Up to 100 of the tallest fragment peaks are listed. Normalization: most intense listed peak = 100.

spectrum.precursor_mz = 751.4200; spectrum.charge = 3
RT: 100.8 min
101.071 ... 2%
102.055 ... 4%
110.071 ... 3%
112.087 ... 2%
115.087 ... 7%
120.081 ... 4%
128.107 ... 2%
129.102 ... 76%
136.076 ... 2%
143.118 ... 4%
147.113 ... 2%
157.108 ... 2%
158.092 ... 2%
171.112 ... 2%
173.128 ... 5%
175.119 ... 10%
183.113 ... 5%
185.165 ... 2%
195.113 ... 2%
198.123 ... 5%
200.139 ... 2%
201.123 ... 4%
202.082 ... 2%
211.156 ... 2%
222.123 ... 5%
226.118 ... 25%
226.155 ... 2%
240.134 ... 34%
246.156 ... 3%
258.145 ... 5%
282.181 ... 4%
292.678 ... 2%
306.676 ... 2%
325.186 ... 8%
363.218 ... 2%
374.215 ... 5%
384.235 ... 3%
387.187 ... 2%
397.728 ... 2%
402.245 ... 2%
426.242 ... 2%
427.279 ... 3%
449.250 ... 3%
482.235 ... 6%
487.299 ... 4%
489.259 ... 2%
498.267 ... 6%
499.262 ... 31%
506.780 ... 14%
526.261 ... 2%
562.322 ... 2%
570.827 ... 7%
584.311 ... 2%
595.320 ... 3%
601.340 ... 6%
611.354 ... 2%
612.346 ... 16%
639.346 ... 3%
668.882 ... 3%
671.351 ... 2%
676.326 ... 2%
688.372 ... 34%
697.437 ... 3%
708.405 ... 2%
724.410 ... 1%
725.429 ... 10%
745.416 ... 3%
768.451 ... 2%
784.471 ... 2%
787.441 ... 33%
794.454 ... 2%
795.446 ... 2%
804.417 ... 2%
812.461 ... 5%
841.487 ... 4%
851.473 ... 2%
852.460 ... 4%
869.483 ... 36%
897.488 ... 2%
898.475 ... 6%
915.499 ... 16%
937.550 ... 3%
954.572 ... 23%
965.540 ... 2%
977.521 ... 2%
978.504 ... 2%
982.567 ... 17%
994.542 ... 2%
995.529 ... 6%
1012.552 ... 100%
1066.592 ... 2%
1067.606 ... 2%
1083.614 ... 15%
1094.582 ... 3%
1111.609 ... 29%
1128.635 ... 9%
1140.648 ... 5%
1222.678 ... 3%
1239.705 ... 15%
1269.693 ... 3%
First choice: RVQDILSGIEKPQVSNIQAR picked at isotope +1 [strong]
Mods: none | Calculated monoisotopic mass: 2250.2444 Da | Protein's organism: Homo sapiens | Neutral mass: 2251.238 Da (M+1 peak)
Identified fragments: imm(Q) 101.07; imm(E) 102.06; imm(R-NH3) 112.09; b2-NH3²⁺ 120.08; int. GI-CO 143.12; y1-H2O 157.11; y1-NH3 158.09; int. GI 171.11; int. LS-CO 173.13; y1 175.12; int. LS-H2O 183.11; int. PQ-CO 198.12; int. LS 201.12; int. SN 202.08; int. PQ 226.12; int. KP 226.16; int. EK-H2O 240.13; y2 246.16; int. EK 258.15; b5²⁺ 306.68; int. PQV 325.19; b6²⁺ 363.22; y3 374.22; b3 384.24; int. SGIE 387.19; b7-H2O²⁺ 397.73; b8-H2O²⁺ 426.24; y8-H2O²⁺ 449.25; b4-NH3 482.24; y4 487.30; y9-NH3²⁺ 498.27; b4 499.26; y9²⁺ 506.78; int. PQVSN 526.26; y10²⁺ 570.83; y5-NH3 584.31; b5-NH3 595.32; y5 601.34; b11-H2O²⁺ 611.35; b5 612.35; int. PQVSNI 639.35; b12²⁺ 668.88; y6-NH3 671.35; y6 688.37; a6 697.44; b6-NH3 708.41; b6 725.43; prec-NH3³⁺ 745.42; a7 784.47; y7 787.44; b7-H2O 794.45; b7 812.46; a8 841.49; b8-H2O 851.47; b8-NH3 852.46; b8 869.48; y8-H2O 897.49; y8-NH3 898.48; y8 915.50; a9 954.57; b9-NH3 965.54; b9 982.57; y9-H2O 994.54; y9-NH3 995.53; y9 1012.55; a10 1083.61; b10-NH3 1094.58; b10 1111.61; y10 1140.65; b11-NH3 1222.68; b11 1239.71; y11 1269.69

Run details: Sample source (organism): Homo sapiens. Experimental condition: strain: primary human umbilical vein endothelial cells (HUVEC); material: cells; extract: nuclear protein fraction; treatment: untreated control; method: Q Exactive, data-dependent label-free. Protease used: trypsin. Fragmentation by HCD.